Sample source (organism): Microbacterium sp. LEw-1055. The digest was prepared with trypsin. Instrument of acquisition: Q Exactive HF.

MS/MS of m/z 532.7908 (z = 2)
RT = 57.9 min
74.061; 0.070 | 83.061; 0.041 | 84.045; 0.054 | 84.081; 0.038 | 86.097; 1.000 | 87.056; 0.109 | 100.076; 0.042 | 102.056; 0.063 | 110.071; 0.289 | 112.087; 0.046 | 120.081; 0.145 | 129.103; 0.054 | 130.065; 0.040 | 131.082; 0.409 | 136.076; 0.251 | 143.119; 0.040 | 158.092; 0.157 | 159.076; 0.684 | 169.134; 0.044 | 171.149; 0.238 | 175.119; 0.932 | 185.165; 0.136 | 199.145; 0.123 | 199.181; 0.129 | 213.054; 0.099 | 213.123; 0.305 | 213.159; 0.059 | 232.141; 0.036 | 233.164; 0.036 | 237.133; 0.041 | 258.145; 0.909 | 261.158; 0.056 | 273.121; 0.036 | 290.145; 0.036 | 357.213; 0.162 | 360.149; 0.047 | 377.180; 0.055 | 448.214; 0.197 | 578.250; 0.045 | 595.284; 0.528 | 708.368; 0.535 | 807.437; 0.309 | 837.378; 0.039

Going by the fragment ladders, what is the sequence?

A neutral mass of 1063.567 Da follows from the precursor at m/z 532.7908 with charge 2+.

y ions, from the C-terminus, starting at water plus a proton (19.018):
y1 175.119: +156.101 = R
y2 290.145: +115.026 = D
y3 377.180: +87.035 = S
y4 448.214: +71.034 = A
y5 595.284: +147.070 = F
y6 708.368: +113.084 = L/I
y7 807.437: +99.069 = V
Whole peptide (MH+) minus the last y ion: 257.14 = possibly E + K, or R + T (order not shown)

From a start of one proton (1.007), the b ions read from the N-terminal end:
b2 159.076: +158.069 = possibly A + S, or G + T (order not shown)
b3 258.145: +99.069 = V
b4 357.213: +99.068 = V

So far the sequence reads [158.069]VVLFASDR, with masses in place of the unread parts. I and L are not distinguished.

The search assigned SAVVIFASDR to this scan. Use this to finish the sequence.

SA accounts for the 158.069 gap (calc. 158.069).
Peptide mass: 1063.566 Da (calculated).

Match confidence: 0.99
What each peak is:
175.12  y1
290.15  y2
377.18  y3
448.21  y4
595.28  y5
708.37  y6
807.44  y7
159.08  b2
258.15  b3
357.21  b4
158.09  y1-NH3
273.12  y2-NH3
360.15  y3-NH3
131.08  a2
171.15  internal VV-CO
185.17  internal VI-CO
199.15  internal VV
213.16  internal VI
233.16  internal IF-CO
261.16  internal IF
86.10  immonium L/I
112.09  immonium R-NH3
120.08  immonium F